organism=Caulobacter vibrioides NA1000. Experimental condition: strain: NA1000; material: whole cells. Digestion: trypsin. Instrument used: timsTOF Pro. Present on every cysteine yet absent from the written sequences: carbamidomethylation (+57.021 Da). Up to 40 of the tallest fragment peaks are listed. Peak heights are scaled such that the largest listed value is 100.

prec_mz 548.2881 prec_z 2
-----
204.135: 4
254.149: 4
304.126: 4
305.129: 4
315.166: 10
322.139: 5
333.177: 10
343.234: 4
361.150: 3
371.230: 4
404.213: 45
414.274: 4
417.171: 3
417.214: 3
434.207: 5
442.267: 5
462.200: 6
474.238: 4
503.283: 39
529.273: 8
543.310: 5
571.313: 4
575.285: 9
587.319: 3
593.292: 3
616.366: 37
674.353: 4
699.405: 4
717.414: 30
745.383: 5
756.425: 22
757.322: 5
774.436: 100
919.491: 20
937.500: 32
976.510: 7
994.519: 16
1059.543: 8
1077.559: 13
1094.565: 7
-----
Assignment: TGYGTLVAEGK
Probability: 0.99
Other possibilities: nothing close
Mods: none
Molecular formula: C48H78N12O17
Calculated monoisotopic mass: 1094.5608 Da
Cleavages seen: 9 of 10
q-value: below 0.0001
Protein match: Succinyl-CoA:3-ketoacid-coenzyme A transferase subunit A (CCNA_00206, A0A0H3C5D7)
Residues: 123-133
Species: Caulobacter vibrioides
Order not fixed by the main ion series: G10-K11
Peak labels: 774.436 -> y8, 404.213 -> y4, 503.283 -> y5, 616.366 -> y6, 937.500 -> y9, 717.414 -> y7, 756.425 -> y8-18, 919.491 -> y9-18, 994.519 -> y10, 333.177 -> y3, 315.166 -> y3-18, 575.285 -> b6-18, 976.510 -> y10-18, 462.200 -> b5-18, 322.139 -> b3, 745.383 -> b8-18, 674.353 -> b7-18, 304.126 -> b3-18, 371.230 -> int. GTLV, 204.135 -> y2, 699.405 -> y7-18, 593.292 -> b6, 361.150 -> b4-18